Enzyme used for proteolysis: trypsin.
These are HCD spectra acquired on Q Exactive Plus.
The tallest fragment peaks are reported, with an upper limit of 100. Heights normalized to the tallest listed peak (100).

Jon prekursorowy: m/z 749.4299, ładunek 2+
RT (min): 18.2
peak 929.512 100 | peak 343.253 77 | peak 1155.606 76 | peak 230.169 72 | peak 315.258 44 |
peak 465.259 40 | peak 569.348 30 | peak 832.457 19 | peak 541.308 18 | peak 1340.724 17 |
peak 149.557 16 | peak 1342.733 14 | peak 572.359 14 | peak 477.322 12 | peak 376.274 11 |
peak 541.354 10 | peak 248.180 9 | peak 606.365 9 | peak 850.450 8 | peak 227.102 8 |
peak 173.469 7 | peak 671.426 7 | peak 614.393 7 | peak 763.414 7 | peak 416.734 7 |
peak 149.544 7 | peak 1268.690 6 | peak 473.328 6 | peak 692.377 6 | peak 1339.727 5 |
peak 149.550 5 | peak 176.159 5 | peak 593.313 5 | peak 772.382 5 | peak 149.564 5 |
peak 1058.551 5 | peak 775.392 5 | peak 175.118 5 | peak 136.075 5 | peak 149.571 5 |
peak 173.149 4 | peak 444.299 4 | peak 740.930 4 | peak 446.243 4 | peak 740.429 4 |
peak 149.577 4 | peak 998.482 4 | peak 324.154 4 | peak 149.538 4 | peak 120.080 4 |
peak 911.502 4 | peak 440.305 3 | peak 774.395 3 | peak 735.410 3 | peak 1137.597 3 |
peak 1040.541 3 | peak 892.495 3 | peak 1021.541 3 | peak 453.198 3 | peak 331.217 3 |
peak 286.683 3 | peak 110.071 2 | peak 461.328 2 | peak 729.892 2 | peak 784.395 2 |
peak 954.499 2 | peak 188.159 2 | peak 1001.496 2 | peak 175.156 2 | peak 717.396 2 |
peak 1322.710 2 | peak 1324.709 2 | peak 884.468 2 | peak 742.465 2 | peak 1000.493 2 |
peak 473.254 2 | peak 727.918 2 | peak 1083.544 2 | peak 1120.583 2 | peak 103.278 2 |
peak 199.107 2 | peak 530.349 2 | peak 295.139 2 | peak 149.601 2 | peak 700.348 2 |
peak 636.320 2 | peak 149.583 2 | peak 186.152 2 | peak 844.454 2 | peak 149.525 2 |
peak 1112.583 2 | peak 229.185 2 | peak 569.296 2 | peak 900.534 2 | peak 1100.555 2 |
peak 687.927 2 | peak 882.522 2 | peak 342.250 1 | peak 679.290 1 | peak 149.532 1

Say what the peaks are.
{"y6": 929.512, "b1": 343.253, "y8": 1155.606, "cleaved tag": 230.169, "a1": 315.258, "y6^2+": 465.259, "b3": 569.348, "y5": 832.457, "y2": 477.322, "y1": 376.274, "a3": 541.354, "y3": 606.365, "int PE": 227.102, "y5^2+": 416.734, "y7": 1058.551, "prec-H2O^2+ iso1": 740.930, "prec-H2O^2+": 740.429, "int PEP": 324.154, "y6-H2O": 911.502, "b2": 440.305, "y4": 735.410, "y8-H2O": 1137.597, "y7-H2O": 1040.541, "b6": 892.495, "b7": 1021.541, "int EPPE": 453.198, "y4-H2O": 717.396, "int PE-CO": 199.107, "y8-H2O^2+": 569.296, "int PEPPEE": 679.290}

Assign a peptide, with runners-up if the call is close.
[TMT6plex]-LPEPPEETK[TMT6plex] (confidence 0.99)
Probably co-isolated: [TMT6plex]-TDFVASPSQEAVQDPAPTR, charge 3, m/z 749.05; its peaks: y1 175.118, b2 446.243, y5 541.308, b3 593.313, b4 692.377, b5 763.414, y7 784.395, b6 850.450, y9 954.499, y10 1083.544